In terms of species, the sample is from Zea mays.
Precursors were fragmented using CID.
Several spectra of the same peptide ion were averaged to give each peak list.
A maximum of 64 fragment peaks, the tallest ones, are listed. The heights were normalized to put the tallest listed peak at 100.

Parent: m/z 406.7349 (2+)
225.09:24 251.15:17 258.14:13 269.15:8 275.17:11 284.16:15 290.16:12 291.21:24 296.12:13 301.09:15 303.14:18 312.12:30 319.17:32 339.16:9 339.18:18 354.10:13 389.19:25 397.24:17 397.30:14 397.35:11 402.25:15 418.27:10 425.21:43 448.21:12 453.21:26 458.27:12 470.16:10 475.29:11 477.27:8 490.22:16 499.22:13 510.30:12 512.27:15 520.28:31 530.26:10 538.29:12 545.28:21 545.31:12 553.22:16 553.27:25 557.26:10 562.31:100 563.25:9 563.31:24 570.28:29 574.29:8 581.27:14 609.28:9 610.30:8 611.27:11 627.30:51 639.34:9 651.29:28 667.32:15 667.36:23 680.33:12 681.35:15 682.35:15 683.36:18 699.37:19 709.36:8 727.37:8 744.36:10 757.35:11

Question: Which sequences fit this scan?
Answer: LHSSLQK
Posterior probability: 99%

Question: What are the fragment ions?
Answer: y5 562.31; b4 425.21; b5-18 520.28; int HSS 312.12; y5 iso1 563.31; y5-17 545.28; y6 699.37; b2 251.15; y6-17 682.35; y6-18 681.35; y2-17 258.14; b5 538.29; a5 510.30; y4 475.29; y2 275.17

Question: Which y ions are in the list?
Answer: y2, y4, y5 and y6.